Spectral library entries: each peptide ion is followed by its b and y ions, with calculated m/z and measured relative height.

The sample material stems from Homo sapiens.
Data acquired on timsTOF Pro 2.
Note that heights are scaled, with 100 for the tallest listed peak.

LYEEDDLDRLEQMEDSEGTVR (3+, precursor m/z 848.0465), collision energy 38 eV
175.119 52 y1
277.155 37 b2
375.235 34 y3
432.257 39 y4
561.299 43 y5
648.331 74 y6
763.358 35 y7
775.367 40 y13^2+
889.423 28 y15^2+
892.401 29 y8
1004.450 21 y17^2+
1023.441 43 y9
1068.971 27 y18^2+
1133.492 100 y19^2+
1134.976 55 b19^2+
1149.506 22 b9
1151.500 6 y10
1215.024 26 y20^2+
1262.590 26 b10
1280.542 41 y11
1393.626 8 y12
1519.691 6 b12

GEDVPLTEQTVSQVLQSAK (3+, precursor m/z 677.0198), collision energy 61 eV
187.071 49 b2
218.150 25 y2
302.098 56 b3
305.182 28 y3
401.167 15 b4
433.241 26 y4
498.219 9 b5
546.325 35 y5
611.304 9 b6
645.393 44 y6
712.351 6 b7
773.452 21 y7
814.946 8 y15^2+
841.394 8 b8
860.484 100 y8
959.552 17 y9
969.452 8 b9
986.515 4 y18^2+
1060.600 6 y10
1070.500 3 b10
1188.658 3 y11
1317.701 10 y12
1418.749 14 y13
1483.728 5 b14
1531.833 6 y14

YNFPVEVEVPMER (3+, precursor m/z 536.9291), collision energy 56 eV
278.114 97 b2
425.182 83 b3
435.202 100 y3
532.255 80 y4
631.323 88 y5
750.346 75 b6
760.366 17 y6

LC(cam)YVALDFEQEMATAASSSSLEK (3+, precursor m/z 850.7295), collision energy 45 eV
147.113 100 y1
274.122 16 b2
389.239 12 y3
437.185 23 b3
440.225 13 y9^2+
476.271 15 y4
526.267 11 y11^2+
536.254 11 b4
563.304 14 y5
607.291 11 b5
650.336 16 y6
720.375 6 b6
737.368 14 y7
808.405 14 y8
835.402 23 b7
879.442 5 y9
980.490 5 y10
982.470 13 b8
1051.527 14 y11
1368.614 11 b11

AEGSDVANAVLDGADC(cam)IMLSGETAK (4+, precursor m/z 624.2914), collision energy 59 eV
201.087 31 b2
218.150 20 y2
253.134 15 y5^2+
258.108 21 b3
319.198 36 y3
345.140 9 b4
353.193 2 y7^2+
448.240 29 y4
460.167 23 b5
505.262 34 y5
559.236 35 b6
592.294 100 y6
630.273 31 b7
648.302 12 y12^2+
705.378 31 y7
744.316 19 b8
815.353 24 b9
836.418 62 y8
840.403 17 y16^2+
914.421 10 b10
949.502 5 y9
1027.505 5 b11
1109.533 13 y10
1224.560 8 y11
1270.591 10 b14
1295.597 11 y12
1352.618 4 y13
1385.618 10 b15
1467.645 6 y14

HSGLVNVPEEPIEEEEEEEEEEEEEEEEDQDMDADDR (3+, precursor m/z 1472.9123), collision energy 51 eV
175.119 25 y1
290.146 28 y2
395.204 23 b4
405.173 16 y3
467.243 19 b9^2+
476.210 20 y4
494.272 44 b5
591.237 36 y5
608.315 26 b6
636.833 17 b12^2+
669.741 23 y11^2+
707.383 100 b7
722.277 47 y6
798.784 22 y13^2+
804.436 21 b8
837.304 26 y7
933.479 22 b9
965.363 26 y8
1023.961 35 b18^2+
1062.521 44 b10
1080.390 52 y9
1159.574 3 b11
1209.432 24 y10
1272.658 33 b12
1338.475 19 y11
1346.567 20 b23^2+
1401.701 19 b13
1443.997 11 y23^2+
1467.518 28 y12
1475.610 18 b25^2+
1530.743 8 b14
1540.131 16 b26^2+
1596.560 21 y13
1659.786 14 b15
1678.108 18 y27^2+
1725.603 18 y14
1726.687 4 b29^2+
1742.629 11 y28^2+
1788.829 15 b16
1848.230 22 b31^2+
1854.645 20 y15
1855.677 21 y30^2+
1917.871 17 b17
1983.688 17 y16

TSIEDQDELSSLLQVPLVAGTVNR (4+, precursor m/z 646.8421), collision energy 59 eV
289.162 100 y2
546.241 42 b5
546.299 83 y5
617.337 50 y6
716.405 29 y7
829.489 42 y8
918.369 55 b8
926.542 39 y9
1025.610 26 y10

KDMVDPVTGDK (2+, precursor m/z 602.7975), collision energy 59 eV
244.129 75 b2
262.140 93 y2
319.161 99 y3
375.170 73 b3
420.209 75 y4
474.238 58 b4
519.277 69 y5
589.265 91 b5
616.330 100 y6
686.318 56 b6
731.357 67 y7
785.386 39 b7
830.425 62 y8
886.434 22 b8
943.455 56 b9
1076.493 60 y10

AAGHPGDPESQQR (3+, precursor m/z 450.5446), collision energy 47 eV
303.178 16 y2
337.162 33 b4
352.162 50 b8^2+
491.236 32 b6
518.268 69 y4
588.257 48 b12^2+
606.263 38 b7
647.311 100 y5
744.363 46 y6
1013.465 27 y9